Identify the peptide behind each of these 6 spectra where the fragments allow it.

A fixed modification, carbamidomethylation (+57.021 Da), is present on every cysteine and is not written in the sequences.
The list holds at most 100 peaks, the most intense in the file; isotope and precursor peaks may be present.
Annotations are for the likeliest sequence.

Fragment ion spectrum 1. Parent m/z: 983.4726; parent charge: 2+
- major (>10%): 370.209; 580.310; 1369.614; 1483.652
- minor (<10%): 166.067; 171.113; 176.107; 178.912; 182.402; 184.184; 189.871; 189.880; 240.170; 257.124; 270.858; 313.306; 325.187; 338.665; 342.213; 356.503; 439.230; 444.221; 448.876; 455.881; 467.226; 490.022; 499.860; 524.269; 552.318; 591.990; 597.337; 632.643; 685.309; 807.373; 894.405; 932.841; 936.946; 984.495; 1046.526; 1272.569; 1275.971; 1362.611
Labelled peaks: 171.113 is b2, 257.124 is internal GAGA, 325.187 is internal LNP, 342.213 is a5, 370.209 is b5, 580.310 is b7-NH3, 597.337 is b7, 685.309 is y13(2+), 807.373 is y7, 894.405 is y8, 1272.569 is y12, 1369.614 is y13, 1483.652 is y14
Candidates, best first: {"LGAGALNPGSYASLEDTSDK": "90%"}

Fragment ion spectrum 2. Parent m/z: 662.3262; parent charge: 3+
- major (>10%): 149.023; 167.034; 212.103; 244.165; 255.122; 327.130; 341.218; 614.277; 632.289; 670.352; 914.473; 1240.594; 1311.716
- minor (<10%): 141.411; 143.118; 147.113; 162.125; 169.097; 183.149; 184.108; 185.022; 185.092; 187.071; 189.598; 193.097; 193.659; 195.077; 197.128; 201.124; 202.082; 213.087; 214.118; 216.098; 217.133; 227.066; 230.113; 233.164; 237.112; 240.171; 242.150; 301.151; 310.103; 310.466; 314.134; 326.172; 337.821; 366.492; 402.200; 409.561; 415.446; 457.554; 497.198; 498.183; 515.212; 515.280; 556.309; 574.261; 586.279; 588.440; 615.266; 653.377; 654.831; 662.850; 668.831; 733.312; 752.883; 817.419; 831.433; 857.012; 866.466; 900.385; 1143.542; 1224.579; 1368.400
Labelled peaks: 147.113 is y1, 184.108 is internal PN-CO, 202.082 is internal SN, 212.103 is internal PN, 213.087 is b2-H2O, 214.118 is internal NV, 216.098 is internal NT, 244.165 is y2, 301.151 is internal SNV, 314.134 is b3-H2O, 327.130 is internal PND, 341.218 is y3, 402.200 is internal TSNV, 515.212 is b5-H2O, 556.309 is y5, 574.261 is internal PFNTN, 614.277 is b6-H2O, 615.266 is b6-NH3, 632.289 is b6, 668.831 is y12-NH3(2+), 670.352 is y6, 817.419 is y7, 914.473 is y8, 1143.542 is y10, 1240.594 is y11
Candidates, best first: {"ETTSNVLPNDPFNTNPPK": "99%"}

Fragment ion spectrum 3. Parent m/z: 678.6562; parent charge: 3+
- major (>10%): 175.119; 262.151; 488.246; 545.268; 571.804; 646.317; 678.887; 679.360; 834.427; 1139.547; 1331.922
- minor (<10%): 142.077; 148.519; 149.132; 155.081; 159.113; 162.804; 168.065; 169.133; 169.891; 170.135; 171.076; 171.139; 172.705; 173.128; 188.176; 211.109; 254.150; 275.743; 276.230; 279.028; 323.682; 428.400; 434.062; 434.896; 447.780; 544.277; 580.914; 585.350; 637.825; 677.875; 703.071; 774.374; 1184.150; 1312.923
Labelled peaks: 173.128 is a2, 175.119 is y1, 254.150 is internal GPV, 262.151 is y2, 488.246 is y4, 545.268 is y5, 646.317 is y6, 774.374 is y7
Candidates, best first: {"LSTNTFGPVGNGDQTGPESR": "90%"}

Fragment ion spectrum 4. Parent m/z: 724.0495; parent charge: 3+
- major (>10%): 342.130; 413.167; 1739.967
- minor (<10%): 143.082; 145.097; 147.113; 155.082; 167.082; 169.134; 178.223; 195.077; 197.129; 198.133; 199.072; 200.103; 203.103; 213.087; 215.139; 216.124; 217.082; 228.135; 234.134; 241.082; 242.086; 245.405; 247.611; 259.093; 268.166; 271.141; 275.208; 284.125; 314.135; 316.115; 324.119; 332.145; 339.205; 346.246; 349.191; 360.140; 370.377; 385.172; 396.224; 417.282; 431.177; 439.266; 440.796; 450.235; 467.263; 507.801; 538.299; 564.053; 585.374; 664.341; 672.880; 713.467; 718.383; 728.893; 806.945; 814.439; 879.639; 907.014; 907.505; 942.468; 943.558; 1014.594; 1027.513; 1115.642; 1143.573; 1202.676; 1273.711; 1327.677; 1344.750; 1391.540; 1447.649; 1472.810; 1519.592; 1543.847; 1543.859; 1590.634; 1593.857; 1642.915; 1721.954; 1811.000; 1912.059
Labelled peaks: 143.082 is internal AA, 147.113 is y1, 169.134 is internal PV-CO, 197.129 is internal PV, 198.133 is internal PV isotope, 200.103 is internal AQ, 241.082 is b2-H2O, 242.086 is b2-H2O isotope, 259.093 is b2, 268.166 is internal APV, 271.141 is internal AQA, 275.208 is y2, 332.145 is a3, 339.205 is internal APVA, 342.130 is b3-H2O, 346.246 is y3, 360.140 is b3, 396.224 is internal PVAQ, 413.167 is b4-H2O, 417.282 is y4, 431.177 is b4, 439.266 is internal PAAAK, 467.263 is internal PVAQA, 507.801 is y10(2+), 538.299 is internal PVAQAA, 585.374 is y6, 672.880 is y14(2+), 713.467 is y7, 943.558 is y9, 1014.594 is y10, 1115.642 is y11, 1202.676 is y12, 1273.711 is y13, 1344.750 is y14, 1472.810 is y15, 1543.847 is y16, 1642.915 is y17, 1721.954 is y18-H2O, 1739.967 is y18, 1811.000 is y19, 1912.059 is y20
Candidates, best first: {"(ac)-SETAPVAQAASTATEKPAAAKK": "99%"}

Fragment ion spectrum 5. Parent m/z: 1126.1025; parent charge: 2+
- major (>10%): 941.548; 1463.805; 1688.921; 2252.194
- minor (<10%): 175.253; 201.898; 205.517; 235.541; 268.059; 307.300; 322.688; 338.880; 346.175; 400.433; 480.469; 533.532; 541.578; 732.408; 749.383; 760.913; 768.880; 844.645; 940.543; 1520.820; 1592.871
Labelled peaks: 732.408 is y13(2+), 760.913 is y14(2+), 940.543 is y8, 1463.805 is y13, 1520.820 is y14, 1688.921 is y16
Candidates, best first: {"LAQSYPAGPPTLDPINDLQLK": "60%"}

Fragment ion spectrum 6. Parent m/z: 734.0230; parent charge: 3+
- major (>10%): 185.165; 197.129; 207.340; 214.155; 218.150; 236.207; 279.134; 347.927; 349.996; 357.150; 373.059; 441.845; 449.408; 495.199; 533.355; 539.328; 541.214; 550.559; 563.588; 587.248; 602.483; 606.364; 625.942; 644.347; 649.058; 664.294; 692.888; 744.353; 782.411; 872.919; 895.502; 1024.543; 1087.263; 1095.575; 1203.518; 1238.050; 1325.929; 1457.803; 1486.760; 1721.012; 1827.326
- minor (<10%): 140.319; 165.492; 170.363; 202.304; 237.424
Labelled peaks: 214.155 is a2, 218.150 is y2, 539.328 is y5, 587.248 is b5-NH3, 782.411 is y7, 895.502 is y8, 1024.543 is y9, 1095.575 is y10
Candidates, best first: {"QISQM(ox)ADDTVAELDQHLAAK": "90%"}

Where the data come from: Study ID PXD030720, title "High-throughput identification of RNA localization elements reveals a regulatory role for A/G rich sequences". Species sampled: Mus musculus. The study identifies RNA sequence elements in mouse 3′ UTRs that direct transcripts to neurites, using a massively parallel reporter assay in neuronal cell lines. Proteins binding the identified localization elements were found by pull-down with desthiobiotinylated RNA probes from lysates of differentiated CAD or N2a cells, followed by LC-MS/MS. Protein digestion was performed with trypsin. The mass spectrometer used for acquisition was Q Exactive HF. The peak lists were processed by MaxQuant, which moves fragments of known charge to their 1+ m/z.